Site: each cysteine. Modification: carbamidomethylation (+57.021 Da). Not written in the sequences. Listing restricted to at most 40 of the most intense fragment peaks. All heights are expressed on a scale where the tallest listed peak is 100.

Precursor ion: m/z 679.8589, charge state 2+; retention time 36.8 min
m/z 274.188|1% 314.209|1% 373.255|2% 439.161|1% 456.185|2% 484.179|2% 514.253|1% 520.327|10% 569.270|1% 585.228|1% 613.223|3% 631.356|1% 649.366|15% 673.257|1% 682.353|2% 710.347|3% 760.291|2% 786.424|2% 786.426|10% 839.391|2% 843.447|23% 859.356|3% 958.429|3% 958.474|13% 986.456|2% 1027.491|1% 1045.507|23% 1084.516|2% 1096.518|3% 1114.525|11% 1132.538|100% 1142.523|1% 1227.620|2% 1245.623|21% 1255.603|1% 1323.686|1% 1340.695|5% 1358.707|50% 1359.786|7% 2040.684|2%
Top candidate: LISSDGHEFVVR
Conf.: 99%
Modifications: none; Chemical formula: C60H95N17O19; Calculated monoisotopic mass: 1357.6990 Da; Error: +3.1 ppm; Bond coverage: 10 of 11; Measured neutral mass: 1357.703 Da; Order not shown by the fragments: V11-R12
Annotated peaks: y2 (274.19), y3 (373.26), y4 (520.33), y5 (649.37), y6 (786.43), y7 (843.45), y8 (958.47), y9 (1045.51), y10 (1132.54), y11 (1245.62), b3 (314.21), b7 (710.35), b8 (839.39), b9 (986.46), y5-H2O (631.36), y9-H2O (1027.49), y9-H2O++ (514.25), y10-H2O (1114.53), y11-H2O (1227.62), a7 (682.35), parent (1358.71)

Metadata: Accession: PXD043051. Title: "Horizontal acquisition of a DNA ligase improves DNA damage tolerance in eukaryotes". The sample under study is from Adineta vaga. The sample: material: whole animal soluble protein extract. Digestion: trypsin. Run on timsTOF Pro.